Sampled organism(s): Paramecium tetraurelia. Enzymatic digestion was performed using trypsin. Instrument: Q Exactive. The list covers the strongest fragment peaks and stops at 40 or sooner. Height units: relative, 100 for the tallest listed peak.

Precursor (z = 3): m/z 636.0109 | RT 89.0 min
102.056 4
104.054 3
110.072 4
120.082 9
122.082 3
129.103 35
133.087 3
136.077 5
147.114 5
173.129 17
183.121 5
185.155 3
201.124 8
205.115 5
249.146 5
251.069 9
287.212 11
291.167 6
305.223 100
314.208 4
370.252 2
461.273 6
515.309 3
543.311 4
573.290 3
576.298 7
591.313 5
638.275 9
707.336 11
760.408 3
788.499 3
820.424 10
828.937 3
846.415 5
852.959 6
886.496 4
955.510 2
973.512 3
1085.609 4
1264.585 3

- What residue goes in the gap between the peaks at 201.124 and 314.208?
  The residue mass of leucine or isoleucine (L/I) is 113.084, which matches the gap of 113.084.

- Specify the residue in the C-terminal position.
  Lysine [K].

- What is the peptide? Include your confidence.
  SIIVTKDDTIIMDGIGSK (99%)

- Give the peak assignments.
  129.10: y1-18, 173.13: a2, 707.34: y7, 820.42: y8, 201.12: b2, 576.30: y6, 291.17: y3, 461.27: y5, 147.11: y1, 314.21: b3, 104.05: Imm-M, 973.51: b9, 955.51: b9-18

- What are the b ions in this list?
  b2, b3 and b9.

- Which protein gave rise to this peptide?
  Hsp60, putative (IBLD0021, Q3SEA5), residues 346 to 363 (shared; other genes: 2).

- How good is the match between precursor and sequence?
  Error in ppm: -1.1 (calculated m/z 636.0116).